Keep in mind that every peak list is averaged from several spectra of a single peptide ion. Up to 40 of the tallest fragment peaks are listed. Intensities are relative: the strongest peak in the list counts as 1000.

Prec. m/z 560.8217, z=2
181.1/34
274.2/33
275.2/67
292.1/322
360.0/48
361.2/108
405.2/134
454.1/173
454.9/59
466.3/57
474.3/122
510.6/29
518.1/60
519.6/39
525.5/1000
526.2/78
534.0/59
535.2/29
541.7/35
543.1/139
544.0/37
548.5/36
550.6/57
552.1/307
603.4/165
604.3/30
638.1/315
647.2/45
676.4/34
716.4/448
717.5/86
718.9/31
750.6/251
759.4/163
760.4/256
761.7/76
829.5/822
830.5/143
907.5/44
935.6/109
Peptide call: YQILELSVR - 0.99
Modified residues: none
Share of listed intensity explained: 50%
Order taken from the database: Y1-Q2, S7-R9
What each peak is: {"y3": 361.2, "y4": 474.3, "y5": 603.4, "y6": 716.4, "y7": 829.5, "b2": 292.1, "b3": 405.2, "b5": 647.2, "b6": 760.4, "b2-NH3": 275.2, "precursor-H2O²⁺": 552.1, "y5 isotope": 604.3, "y6 isotope": 717.5, "y7 isotope": 830.5}

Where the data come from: The sample material stems from Schizosaccharomyces pombe. The data were collected using CID fragmentation. Fragments were measured at unit resolution, so match them within 0.5 m/z.